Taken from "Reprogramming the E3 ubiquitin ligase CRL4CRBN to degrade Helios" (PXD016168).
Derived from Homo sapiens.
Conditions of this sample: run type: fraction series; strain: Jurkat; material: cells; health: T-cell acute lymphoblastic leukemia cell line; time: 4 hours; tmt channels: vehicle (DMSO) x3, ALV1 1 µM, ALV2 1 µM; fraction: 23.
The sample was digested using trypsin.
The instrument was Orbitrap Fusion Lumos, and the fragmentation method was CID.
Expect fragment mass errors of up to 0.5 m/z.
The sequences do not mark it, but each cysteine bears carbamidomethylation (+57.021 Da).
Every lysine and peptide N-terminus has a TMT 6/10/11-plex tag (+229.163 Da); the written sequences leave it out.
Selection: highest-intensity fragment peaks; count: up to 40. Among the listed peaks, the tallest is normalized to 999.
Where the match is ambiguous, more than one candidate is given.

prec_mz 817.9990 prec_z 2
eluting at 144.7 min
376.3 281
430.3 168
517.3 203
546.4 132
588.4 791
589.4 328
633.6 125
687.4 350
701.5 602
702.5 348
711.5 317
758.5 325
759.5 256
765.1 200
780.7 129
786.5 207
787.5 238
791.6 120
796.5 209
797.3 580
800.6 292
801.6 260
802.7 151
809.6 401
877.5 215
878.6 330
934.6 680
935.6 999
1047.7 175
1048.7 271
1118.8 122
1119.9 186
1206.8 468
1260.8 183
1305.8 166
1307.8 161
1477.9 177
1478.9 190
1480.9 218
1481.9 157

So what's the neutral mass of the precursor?
1633.983 Da, obtained as 2 × (m/z − 1.00728).

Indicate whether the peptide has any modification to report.
Modifications to report: none.

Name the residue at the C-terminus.
That is lysine (K).

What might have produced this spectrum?
TVSAIGPFSGLK (confidence 99%)

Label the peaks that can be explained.
376.3,y1
430.3,b2
517.3,b3
546.4,y3
588.4,b4
589.4,b4 iso1
633.6,y4
701.5,b5
702.5,b5 iso1
758.5,b6
780.7,y5
877.5,y6
934.6,y7
1047.7,y8
1118.8,y9

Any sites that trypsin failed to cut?
No site was missed.

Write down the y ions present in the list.
y1, y3, y4, y5, y6, y7, y8 and y9.